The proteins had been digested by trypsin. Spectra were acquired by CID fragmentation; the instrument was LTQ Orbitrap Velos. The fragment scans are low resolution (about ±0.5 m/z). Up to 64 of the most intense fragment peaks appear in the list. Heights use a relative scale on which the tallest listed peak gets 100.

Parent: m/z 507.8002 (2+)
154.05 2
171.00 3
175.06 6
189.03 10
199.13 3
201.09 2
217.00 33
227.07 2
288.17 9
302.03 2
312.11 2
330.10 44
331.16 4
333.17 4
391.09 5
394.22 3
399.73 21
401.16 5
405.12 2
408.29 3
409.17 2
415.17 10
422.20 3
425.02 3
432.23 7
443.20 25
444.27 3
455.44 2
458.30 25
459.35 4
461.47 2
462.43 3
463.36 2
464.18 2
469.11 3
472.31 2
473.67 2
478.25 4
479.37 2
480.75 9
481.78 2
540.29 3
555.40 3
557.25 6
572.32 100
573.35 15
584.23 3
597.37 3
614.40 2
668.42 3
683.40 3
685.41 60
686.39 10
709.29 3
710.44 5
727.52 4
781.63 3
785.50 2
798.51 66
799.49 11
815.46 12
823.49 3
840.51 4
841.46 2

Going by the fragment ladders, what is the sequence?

The neutral mass is 1013.586 Da for the 2+ precursor at m/z 507.8002.

y series | from C-terminus | start H2O + H+ (19.018):
y1 175.06: +156.04 = R
y2 288.17: +113.11 = L/I
y3 401.16: +112.99 = L/I
y4 458.30: +57.14 = G
y5 572.32: +114.02 = N
y6 685.41: +113.09 = L/I
y7 798.51: +113.10 = L/I
From the end of the y ladder to the whole peptide (MH+): 216.08 = a gap, perhaps D + T, or E + S

b series, N-terminal end first, starting from the mass of a proton (1.007):
b2 217.00: +215.99 = a gap, perhaps D + T, or E + S
b3 330.10: +113.10 = L/I
b4 443.20: +113.10 = L/I
b5 557.25: +114.05 = N
b(n) 840.51: +283.26 = a gap, perhaps P + W
MH+ - H2O - last b ion: 156.07 = R

Putting the steps together: (215.99 Da)LLNGLLR. This is not a full sequence. Any L could be I.

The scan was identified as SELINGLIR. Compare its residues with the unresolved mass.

215.99: SE, 216.075 by calculation
The peptide's calculated mass is 1013.587 Da.

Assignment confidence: 99%
Annotation: 175.06 = y1; 189.03 = a2; 199.13 = b2-H2O; 217.00 = b2; 288.17 = y2; 312.11 = b3-H2O; 330.10 = b3; 399.73 = y7^2; 401.16 = y3; 415.17 = a4; 443.20 = b4; 444.27 = b4 iso1; 458.30 = y4; 459.35 = y4 iso1; 540.29 = b5-NH3; 557.25 = b5; 572.32 = y5; 573.35 = y5 iso1; 668.42 = y6-NH3; 685.41 = y6; 686.39 = y6 iso1; 709.29 = b7-H2O; 710.44 = b7-NH3; 798.51 = y7; 799.49 = y7 iso1; 823.49 = b8-NH3; 840.51 = b8; 841.46 = b8 iso1